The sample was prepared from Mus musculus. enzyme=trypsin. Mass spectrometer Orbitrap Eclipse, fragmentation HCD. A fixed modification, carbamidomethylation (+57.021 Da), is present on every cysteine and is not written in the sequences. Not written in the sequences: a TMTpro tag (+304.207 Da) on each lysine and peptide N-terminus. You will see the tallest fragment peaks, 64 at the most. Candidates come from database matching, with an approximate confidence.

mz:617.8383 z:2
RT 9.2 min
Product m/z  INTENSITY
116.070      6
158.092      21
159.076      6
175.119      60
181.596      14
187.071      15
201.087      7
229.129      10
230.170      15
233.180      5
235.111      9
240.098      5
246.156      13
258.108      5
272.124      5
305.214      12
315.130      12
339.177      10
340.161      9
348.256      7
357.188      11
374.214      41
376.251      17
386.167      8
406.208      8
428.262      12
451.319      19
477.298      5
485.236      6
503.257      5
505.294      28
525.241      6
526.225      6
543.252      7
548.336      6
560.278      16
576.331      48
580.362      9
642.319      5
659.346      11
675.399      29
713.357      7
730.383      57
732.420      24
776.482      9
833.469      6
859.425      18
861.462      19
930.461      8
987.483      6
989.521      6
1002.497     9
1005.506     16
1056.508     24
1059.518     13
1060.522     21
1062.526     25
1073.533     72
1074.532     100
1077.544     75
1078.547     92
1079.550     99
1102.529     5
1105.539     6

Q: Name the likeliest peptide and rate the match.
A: AEAVGEQAR, probability 99%

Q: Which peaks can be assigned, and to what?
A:
- y1-NH3, 158.092
- y1, 175.119
- y2-NH3, 229.129
- y2, 246.156
- cleaved tag, 305.214
- int GEQ, 315.130
- a1, 348.256
- y3-NH3, 357.188
- y3, 374.214
- b1, 376.251
- int GEQA, 386.167
- a2, 477.298
- y4, 503.257
- b2, 505.294
- y5-NH3, 543.252
- a3, 548.336
- y5, 560.278
- b3, 576.331
- y6-NH3, 642.319
- y6, 659.346
- b4, 675.399
- y7-NH3, 713.357
- y7, 730.383
- b5, 732.420
- a6, 833.469
- y8, 859.425
- b6, 861.462
- b7, 989.521

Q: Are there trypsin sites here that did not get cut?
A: No.

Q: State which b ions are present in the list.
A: b1, b2, b3, b4, b5, b6 and b7.

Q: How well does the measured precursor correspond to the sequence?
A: Error in ppm: -1.4 (calculated m/z 617.8392).